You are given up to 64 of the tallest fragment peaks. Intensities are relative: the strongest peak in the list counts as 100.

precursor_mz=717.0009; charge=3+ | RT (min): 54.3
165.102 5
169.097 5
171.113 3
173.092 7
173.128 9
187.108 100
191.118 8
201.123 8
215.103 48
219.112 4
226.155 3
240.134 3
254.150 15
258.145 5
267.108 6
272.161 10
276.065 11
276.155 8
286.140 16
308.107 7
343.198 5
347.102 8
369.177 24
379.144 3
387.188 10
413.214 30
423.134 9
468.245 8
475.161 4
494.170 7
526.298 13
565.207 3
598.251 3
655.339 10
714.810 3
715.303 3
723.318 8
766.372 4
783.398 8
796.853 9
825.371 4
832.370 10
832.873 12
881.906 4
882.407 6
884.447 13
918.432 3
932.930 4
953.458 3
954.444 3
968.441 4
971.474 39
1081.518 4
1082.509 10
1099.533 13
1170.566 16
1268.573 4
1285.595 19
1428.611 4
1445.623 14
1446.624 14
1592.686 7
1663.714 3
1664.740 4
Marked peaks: 276.16 y2; 413.21 y3; 526.30 y4; 655.34 y5; 783.40 y6; 884.45 y7; 971.47 y8; 1099.53 y9; 1170.57 y10; 1285.60 y11; 1445.62 y12; 723.32 y12(2+); 1592.69 y13; 796.85 y13(2+); 1663.71 y14; 832.37 y14(2+); 881.91 y15(2+); 215.10 b2; 286.14 b3; 387.19 b4; 766.37 y6-17; 953.46 y8-18; 954.44 y8-17; 1081.52 y9-18; 1082.51 y9-17; 1268.57 y11-17; 1428.61 y12-17; 714.81 y12-17(2+); 369.18 b4-18; 468.25 b5-18; 187.11 a2; 258.15 a3; 171.11 internal VA; 173.09 internal AT; 173.13 internal TV-28; 191.12 internal AF-28; 201.12 internal TV; 219.11 internal AF; 254.15 internal VAT-18; 267.11 internal HE; 272.16 internal VAT; 276.07 internal C[Carbamidomethyl]D; 308.11 internal FC[Carbamidomethyl]; 343.20 internal ATVA; 347.10 internal C[Carbamidomethyl]DA; 379.14 internal AFC[Carbamidomethyl]; 423.13 internal FC[Carbamidomethyl]D; 475.16 internal C[Carbamidomethyl]DAQ; 494.17 internal AFC[Carbamidomethyl]D; 832.87 y14(2+) M+1; 882.41 y15(2+) M+1; 1446.62 y12 M+1
Sequence: DVATVAFC[Carbamidomethyl]DAQSTQEIHEK
Conf.: very high
Mods: carbamidomethylation on C8
Formula: C90H141N25O34S
Mass error: +0.7 ppm
Bond coverage: 16 of 18
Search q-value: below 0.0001
Source protein: C-terminal-binding protein 1 (Ctbp1, O88712)
Position in protein: 47-65
Organism: Mus musculus
Measured neutral mass: 2147.981 Da

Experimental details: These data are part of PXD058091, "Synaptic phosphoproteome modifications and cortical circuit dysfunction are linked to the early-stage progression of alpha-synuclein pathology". The sample originates from Mus musculus. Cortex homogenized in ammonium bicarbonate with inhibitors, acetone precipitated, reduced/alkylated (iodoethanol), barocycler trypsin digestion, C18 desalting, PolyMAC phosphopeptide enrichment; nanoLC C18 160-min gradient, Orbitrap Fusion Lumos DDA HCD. Recorded for this sample: strain: C57; material: sensorimotor cortex homogenate; treatment: alpha-synuclein preformed fibrils; time: 3 months post-injection; extract: phosphopeptide enrichment (PolyMAC). The digest was prepared with trypsin. Mass spectrometer: Orbitrap Fusion Lumos. Fragmentation method: HCD.